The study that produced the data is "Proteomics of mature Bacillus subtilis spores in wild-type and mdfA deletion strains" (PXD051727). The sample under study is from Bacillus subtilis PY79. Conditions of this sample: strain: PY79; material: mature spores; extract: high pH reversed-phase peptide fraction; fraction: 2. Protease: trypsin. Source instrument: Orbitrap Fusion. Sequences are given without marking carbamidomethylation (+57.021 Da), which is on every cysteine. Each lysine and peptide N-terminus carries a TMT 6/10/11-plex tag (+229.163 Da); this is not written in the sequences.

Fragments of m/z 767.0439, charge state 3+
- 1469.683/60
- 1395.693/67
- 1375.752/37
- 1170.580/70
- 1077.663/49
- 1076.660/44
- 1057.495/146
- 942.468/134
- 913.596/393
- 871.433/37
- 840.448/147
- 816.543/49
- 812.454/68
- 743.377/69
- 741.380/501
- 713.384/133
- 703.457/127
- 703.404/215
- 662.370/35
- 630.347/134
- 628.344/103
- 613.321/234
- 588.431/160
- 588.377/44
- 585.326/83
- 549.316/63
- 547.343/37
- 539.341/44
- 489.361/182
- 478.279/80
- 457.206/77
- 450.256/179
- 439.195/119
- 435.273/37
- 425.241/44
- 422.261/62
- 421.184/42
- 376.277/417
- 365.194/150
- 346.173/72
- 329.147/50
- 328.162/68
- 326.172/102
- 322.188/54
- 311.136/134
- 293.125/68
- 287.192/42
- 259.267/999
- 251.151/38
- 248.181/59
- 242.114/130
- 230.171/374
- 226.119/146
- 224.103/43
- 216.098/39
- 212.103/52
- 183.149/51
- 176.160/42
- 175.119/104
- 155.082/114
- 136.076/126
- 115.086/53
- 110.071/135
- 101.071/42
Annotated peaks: 175.119 -> y1+ +R; 287.192 -> b1+ +G; 450.256 -> b2+ +Y; 613.321 -> b3+ +Y; 741.380 -> b4+ +Q; 840.448 -> b5+ +V; 628.344 -> y5-CH4SO+; 871.433 -> y7-CH4SO+; 942.468 -> y8-CH4SO+; 1057.495 -> y9-CH4SO+; 1170.580 -> y10-CH4SO+; 1395.693 -> y12-CH4SO+; 422.261 -> a2+; 585.326 -> a3+; 713.384 -> a4+; 812.454 -> a5+; 101.071 -> Imm-Q; 136.076 -> Imm-Y; 230.171 -> intact tag
Rank 1: GYYQVPQLDAQDM(+15.99)EQLR (prob. 0.40) / something else (prob. 0.60)
Precursor neutral mass: 2298.110 Da